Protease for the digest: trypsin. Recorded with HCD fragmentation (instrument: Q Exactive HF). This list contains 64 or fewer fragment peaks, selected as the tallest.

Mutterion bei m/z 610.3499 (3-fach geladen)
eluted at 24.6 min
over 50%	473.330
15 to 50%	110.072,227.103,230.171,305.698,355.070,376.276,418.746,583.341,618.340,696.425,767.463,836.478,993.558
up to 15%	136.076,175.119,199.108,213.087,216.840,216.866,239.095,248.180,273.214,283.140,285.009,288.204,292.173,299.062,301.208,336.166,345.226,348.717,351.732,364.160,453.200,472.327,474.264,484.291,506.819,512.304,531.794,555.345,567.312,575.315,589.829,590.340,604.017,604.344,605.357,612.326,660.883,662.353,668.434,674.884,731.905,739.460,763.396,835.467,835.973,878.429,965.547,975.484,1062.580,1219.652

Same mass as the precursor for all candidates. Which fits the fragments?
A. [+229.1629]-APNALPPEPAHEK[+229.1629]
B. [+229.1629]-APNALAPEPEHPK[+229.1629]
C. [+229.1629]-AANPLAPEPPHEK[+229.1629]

(B)

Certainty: confident, 99%
Explained peaks:
110.072,imm. H
199.108,int(PE-CO)
227.103,int(PE)
230.171,intact tag
273.214,a1
283.140,int(PNA)
301.208,b1
305.698,y3 2+
364.160,int(PEH)
376.276,y1
418.746,y5 2+
453.200,int(PEPE)
473.330,y2
474.264,y6-H2O 2+
512.304,b3
531.794,y7 2+
555.345,a4
567.312,y8 2+
583.341,b4
604.344,precursor-H2O 3+
668.434,a5
696.425,b5
767.463,b6
836.478,y5
993.558,b8
1062.580,y7
1219.652,b10